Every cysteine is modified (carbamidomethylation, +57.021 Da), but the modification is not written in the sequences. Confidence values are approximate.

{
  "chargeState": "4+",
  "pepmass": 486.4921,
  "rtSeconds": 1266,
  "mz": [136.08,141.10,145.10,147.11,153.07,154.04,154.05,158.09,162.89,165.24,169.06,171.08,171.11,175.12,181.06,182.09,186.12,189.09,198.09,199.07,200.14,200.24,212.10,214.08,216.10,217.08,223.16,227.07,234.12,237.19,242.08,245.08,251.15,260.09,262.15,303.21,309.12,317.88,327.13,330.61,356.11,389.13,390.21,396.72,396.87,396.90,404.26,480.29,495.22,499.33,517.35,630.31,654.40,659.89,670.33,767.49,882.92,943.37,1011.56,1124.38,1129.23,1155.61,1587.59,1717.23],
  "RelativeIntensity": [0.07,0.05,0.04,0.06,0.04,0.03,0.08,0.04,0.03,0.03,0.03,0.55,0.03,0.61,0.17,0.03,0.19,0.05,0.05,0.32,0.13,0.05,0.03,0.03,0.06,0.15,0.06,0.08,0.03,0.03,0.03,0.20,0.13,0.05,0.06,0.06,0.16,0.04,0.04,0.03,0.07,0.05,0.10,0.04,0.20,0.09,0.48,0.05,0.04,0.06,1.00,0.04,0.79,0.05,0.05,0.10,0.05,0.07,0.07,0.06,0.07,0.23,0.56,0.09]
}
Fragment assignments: [(175.12, "y1"), (303.21, "y2"), (404.26, "y3"), (517.35, "y4"), (654.40, "y5"), (767.49, "y6"), (1011.56, "y8"), (1155.61, "y10"), (217.08, "b2"), (158.09, "y1-NH3"), (499.33, "y4-H2O"), (199.07, "b2-H2O"), (327.13, "b3-H2O"), (189.09, "a2"), (186.12, "internal KG"), (198.09, "internal SQ-H2O"), (200.14, "internal AK"), (216.10, "internal SQ"), (223.16, "internal IH-CO"), (227.07, "internal DE-H2O"), (242.08, "internal GSD-H2O"), (245.08, "internal DE"), (251.15, "internal IH"), (260.09, "internal GSD"), (389.13, "internal GSDE"), (480.29, "internal HITK"), (495.22, "internal DEIH")]
Interpretation: ESQDEAKGSDEIHITKR - 99%
Modified residues: none
Molecular formula: C79H131N25O32
Monoisotopic mass: 1941.9392 Da
Precursor mass error: +0.0 ppm
Matched intensity: 61%
Bonds covered: 9 of 16
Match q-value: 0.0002
Neutral mass: 1941.939 Da
Order not shown by the fragments: E1-S2, Q3-K7, G8-S9, D10-E11

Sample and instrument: Source organism: Schistosoma mansoni. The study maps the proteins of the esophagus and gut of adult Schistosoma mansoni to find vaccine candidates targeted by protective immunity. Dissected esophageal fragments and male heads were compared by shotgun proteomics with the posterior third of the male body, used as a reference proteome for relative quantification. The sample: material: esophageal fragment; time: adult, 45 days after mouse infection. Enzyme: trypsin.